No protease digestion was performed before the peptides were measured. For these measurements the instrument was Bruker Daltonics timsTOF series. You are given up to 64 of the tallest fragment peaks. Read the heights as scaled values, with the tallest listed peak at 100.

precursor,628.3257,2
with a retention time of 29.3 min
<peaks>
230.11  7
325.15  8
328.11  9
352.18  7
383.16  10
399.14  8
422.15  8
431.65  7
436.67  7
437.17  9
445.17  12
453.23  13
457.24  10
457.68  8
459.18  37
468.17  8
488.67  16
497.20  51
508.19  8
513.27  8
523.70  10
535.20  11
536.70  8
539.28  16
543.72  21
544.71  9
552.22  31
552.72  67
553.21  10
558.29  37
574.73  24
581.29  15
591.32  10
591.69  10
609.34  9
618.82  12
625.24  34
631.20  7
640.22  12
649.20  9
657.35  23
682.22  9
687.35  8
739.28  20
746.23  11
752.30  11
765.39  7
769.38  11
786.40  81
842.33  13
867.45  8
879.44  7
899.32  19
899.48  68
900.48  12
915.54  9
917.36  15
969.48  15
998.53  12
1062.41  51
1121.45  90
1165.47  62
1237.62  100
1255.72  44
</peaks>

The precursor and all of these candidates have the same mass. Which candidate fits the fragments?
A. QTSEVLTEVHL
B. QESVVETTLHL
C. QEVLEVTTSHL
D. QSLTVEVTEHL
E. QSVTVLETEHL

Answer C: QEVLEVTTSHL. Matched fragment ions of the b and y series: 1 for A, 1 for B, 7 for C, 0 for D and 0 for E.

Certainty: 0.99
Identified fragments:
- 230.11: a2
- 453.23: b4-NH3
- 457.24: y4
- 558.29: y5
- 581.29: b5-H2O
- 657.35: y6
- 786.40: y7
- 899.48: y8
- 900.48: b8
- 969.48: b9-H2O
- 998.53: y9